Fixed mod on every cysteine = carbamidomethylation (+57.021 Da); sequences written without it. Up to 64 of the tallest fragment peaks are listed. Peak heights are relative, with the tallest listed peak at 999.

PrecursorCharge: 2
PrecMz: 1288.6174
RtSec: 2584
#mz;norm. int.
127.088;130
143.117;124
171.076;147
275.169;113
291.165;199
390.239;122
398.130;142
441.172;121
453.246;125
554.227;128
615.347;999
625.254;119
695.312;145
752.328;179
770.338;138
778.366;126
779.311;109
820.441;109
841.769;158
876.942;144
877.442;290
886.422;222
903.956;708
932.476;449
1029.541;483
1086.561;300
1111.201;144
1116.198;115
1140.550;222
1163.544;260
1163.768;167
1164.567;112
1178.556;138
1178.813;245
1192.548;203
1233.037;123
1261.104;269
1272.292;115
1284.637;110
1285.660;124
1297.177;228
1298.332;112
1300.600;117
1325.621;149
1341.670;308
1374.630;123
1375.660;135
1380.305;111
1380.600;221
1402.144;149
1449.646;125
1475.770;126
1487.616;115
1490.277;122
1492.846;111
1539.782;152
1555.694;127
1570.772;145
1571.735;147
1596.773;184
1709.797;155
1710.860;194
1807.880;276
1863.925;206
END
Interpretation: GNDGAVGAAGPP(+15.99)GPTGPTGPP(+15.99)GFP(+15.99)GAVGAK (very weak, 35%); something unlisted (moderate, 65%)
Measured neutral mass: 2575.220 Da
Assignments: 275.169 y(3), 615.347 y(7), 932.476 y(10), 1029.541 y(11), 1086.561 y(12), 1284.637 y(14), 1341.670 y(15), 1539.782 y(17), 1596.773 y(18), 903.956 y(20)^2+, 1863.925 y(21), 770.338 b(10), 398.130 b(5)-NH3, 554.227 b(7)-NH3, 625.254 b(8)-NH3, 695.312 b(9)-H2O, 752.328 b(10)-H2O

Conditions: Sample: Mus musculus. The sample: material: extracellular matrix deposited by neonatal dermal fibroblasts; genotype: wild type; extract: decellularized matrix, urea solubilized, deglycosylated, Lys-C/trypsin digest. Proteins were digested with trypsin. MS/MS acquired on LTQ Orbitrap Velos.